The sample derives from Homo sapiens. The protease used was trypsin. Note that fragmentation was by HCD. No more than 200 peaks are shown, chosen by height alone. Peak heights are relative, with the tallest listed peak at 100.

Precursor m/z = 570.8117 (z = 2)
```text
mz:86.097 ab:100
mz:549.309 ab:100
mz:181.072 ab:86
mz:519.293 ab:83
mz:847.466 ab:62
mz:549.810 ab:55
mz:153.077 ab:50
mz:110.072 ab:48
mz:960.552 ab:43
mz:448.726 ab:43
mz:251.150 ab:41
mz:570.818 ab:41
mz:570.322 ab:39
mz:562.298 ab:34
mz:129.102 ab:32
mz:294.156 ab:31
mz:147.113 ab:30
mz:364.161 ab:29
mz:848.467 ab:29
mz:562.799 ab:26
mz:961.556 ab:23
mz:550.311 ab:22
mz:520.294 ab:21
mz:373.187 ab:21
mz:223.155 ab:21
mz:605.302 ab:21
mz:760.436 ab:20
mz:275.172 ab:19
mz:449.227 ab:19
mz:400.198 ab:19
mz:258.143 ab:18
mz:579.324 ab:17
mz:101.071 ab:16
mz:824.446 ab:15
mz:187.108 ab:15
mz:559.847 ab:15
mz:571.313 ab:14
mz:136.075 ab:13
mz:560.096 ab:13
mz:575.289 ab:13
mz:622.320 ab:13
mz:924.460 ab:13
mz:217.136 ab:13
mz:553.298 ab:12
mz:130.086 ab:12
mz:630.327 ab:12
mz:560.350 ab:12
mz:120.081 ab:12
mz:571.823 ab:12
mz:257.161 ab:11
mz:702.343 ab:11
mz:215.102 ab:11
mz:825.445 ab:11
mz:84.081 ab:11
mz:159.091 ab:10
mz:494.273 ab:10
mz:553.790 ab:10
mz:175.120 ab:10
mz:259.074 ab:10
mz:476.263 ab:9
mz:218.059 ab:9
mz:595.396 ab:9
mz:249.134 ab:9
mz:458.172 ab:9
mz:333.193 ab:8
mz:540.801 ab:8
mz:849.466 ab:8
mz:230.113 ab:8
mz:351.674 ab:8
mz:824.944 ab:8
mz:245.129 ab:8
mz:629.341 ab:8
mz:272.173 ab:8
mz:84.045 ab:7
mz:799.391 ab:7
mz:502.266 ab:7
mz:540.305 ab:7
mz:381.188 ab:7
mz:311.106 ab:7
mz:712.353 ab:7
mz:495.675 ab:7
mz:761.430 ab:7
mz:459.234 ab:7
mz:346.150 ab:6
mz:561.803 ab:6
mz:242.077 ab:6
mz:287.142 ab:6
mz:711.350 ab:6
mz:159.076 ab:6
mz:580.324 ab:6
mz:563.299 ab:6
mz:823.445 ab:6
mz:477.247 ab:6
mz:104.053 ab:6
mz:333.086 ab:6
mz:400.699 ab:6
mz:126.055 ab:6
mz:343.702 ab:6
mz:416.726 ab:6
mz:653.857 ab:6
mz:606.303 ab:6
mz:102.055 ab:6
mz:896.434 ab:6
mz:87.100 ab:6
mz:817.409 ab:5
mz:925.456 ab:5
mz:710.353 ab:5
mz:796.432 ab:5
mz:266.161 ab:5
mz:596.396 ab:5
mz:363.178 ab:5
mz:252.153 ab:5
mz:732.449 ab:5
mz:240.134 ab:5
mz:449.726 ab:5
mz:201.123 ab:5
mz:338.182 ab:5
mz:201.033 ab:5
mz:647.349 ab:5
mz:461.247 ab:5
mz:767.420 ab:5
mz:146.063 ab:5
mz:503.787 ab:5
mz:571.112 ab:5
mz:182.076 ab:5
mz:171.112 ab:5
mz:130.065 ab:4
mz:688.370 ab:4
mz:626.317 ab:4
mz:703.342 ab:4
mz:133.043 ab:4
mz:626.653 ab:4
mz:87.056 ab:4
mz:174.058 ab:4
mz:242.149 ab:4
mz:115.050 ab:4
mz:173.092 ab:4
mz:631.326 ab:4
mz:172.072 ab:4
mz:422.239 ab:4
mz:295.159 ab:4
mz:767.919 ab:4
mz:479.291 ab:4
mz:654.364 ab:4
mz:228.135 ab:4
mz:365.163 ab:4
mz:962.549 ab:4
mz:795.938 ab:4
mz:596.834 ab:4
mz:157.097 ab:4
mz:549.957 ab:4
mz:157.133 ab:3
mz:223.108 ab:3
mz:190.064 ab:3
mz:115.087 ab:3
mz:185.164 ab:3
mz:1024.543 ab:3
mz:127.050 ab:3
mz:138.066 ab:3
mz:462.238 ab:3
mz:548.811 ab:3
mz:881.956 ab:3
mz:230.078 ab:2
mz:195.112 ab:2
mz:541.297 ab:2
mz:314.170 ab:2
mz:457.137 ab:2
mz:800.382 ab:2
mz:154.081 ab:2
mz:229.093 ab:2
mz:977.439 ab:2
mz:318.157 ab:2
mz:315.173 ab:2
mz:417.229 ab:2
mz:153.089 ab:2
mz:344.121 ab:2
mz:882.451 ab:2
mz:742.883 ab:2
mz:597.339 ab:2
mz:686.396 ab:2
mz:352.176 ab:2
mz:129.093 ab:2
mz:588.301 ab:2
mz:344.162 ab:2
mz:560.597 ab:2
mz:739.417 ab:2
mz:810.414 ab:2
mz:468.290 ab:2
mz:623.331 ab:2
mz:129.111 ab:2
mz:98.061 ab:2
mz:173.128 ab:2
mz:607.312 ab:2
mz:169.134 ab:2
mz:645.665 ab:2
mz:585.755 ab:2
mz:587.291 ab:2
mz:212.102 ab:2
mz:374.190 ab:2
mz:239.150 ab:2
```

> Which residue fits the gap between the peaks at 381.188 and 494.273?
Peak-to-peak difference 113.085; matches leucine or isoleucine (L/I), residue mass 113.084.

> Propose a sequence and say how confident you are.
[Carbamyl]-HLSLQPFQK
Chance of being right: 99%

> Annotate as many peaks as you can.
147.113 = y1, 275.172 = y2, 422.239 = y3, 519.293 = y4, 647.349 = y5, 760.436 = y6, 847.466 = y7, 960.552 = y8, 181.072 = b1, 294.156 = b2, 381.188 = b3, 494.273 = b4, 129.102 = y1-H2O, 130.086 = y1-NH3, 257.161 = y2-H2O, 258.143 = y2-NH3, 502.266 = y4-NH3, 630.327 = y5-NH3, 363.178 = b3-H2O, 476.263 = b4-H2O, 605.302 = b5-NH3, 153.077 = a1, 266.161 = a2, 561.803 = parent-H2O(2+), 562.298 = parent-NH3(2+), 173.128 = LS-CO internal, 201.123 = LS internal, 217.136 = PF-CO internal, 242.149 = LQ internal, 245.129 = PF internal, 373.187 = QPF internal, 84.045 = imm(Q-NH3), 84.081 = imm(K-NH3), 86.097 = imm(L/I), 101.071 = imm(Q), 110.072 = imm(H), 120.081 = imm(F), 87.100 = imm(L/I) M+1, 154.081 = a1 M+1, 182.076 = b1 M+1, 295.159 = b2 M+1, 374.190 = QPF internal M+1, 520.294 = y4 M+1, 562.799 = parent-NH3(2+) M+1, 563.299 = parent-NH3(2+) M+2, 606.303 = b5-NH3 M+1, 607.312 = b5-NH3 M+2, 631.326 = y5-NH3 M+1, 848.467 = y7 M+1, 849.466 = y7 M+2, 961.556 = y8 M+1

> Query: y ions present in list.
y1, y2, y3, y4, y5, y6, y7 and y8.

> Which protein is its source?
Ras-responsive element-binding protein 1 (RREB1, Q92766), residues 436 to 444.